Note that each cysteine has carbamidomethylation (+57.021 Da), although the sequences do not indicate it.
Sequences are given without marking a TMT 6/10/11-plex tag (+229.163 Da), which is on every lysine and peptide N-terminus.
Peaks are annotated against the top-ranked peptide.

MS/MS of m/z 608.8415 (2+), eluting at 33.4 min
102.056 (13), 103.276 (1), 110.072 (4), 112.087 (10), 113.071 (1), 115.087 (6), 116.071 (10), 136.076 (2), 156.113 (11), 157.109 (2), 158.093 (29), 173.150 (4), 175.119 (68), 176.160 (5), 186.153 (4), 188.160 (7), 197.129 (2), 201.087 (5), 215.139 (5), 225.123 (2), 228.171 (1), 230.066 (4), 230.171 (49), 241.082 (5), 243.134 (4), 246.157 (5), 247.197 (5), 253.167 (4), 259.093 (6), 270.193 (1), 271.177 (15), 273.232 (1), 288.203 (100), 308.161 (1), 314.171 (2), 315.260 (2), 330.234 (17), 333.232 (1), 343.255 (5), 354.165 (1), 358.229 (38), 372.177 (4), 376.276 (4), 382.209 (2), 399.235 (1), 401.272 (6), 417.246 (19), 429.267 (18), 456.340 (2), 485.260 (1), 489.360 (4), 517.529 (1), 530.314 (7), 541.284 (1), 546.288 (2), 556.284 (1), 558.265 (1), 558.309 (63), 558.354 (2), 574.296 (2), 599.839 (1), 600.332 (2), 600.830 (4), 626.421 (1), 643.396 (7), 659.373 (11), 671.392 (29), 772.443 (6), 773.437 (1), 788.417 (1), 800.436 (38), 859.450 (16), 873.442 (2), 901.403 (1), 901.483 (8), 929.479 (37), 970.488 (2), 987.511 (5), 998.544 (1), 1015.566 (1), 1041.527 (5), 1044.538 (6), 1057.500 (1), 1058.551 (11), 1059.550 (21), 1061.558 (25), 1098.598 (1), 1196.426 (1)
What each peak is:
m/z 288.203: y2
m/z 175.119: y1
m/z 558.309: b3
m/z 230.171: cleaved tag
m/z 800.436: b5
m/z 358.229: b1
m/z 929.479: b6
m/z 158.093: y1-NH3
m/z 671.392: b4
m/z 417.246: y3
m/z 429.267: b2
m/z 330.234: a1
m/z 859.450: y7
m/z 271.177: y2-NH3
m/z 102.056: immonium E
m/z 659.373: y5
m/z 112.087: immonium R-NH3
m/z 901.483: a6
m/z 643.396: a4
m/z 530.314: a3
m/z 772.443: a5
m/z 259.093: int(EE)
m/z 401.272: a2
m/z 241.082: int(EE-H2O)
m/z 201.087: int(AE)
m/z 215.139: int(EI-CO)
m/z 372.177: int(EIE)
m/z 243.134: int(EI)
m/z 157.109: y1-H2O
m/z 225.123: int(EI-H2O)
m/z 600.332: precursor-NH3²⁺
m/z 546.288: y4
m/z 314.171: int(AEI)
m/z 399.235: y3-H2O
m/z 788.417: y6
m/z 270.193: y2-H2O
m/z 354.165: int(EIE-H2O)
m/z 541.284: b3-NH3
m/z 599.839: precursor-H2O²⁺
m/z 485.260: int(IEEL)
Proposed peptide: QAEIEELR
How sure: 0.50
Other candidates: QAELEELR (confidence 0.50)
Mass alone cannot separate the I and L versions.
Measured neutral mass: 1215.668 Da

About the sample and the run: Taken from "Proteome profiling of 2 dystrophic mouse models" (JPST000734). Organism(s): Mus musculus. Sample details: strain: C57BL/6 background; material: tibialis anterior muscle; health: mixed: healthy and Duchenne muscular dystrophy models; time: 16 weeks of age; multiplexed genotypes: wild type, mdx, mdx52 (3 mice each); fraction: IEF fraction 33. Enzyme used for proteolysis: trypsin. Peptides were fragmented with HCD and the spectra were recorded on Q Exactive.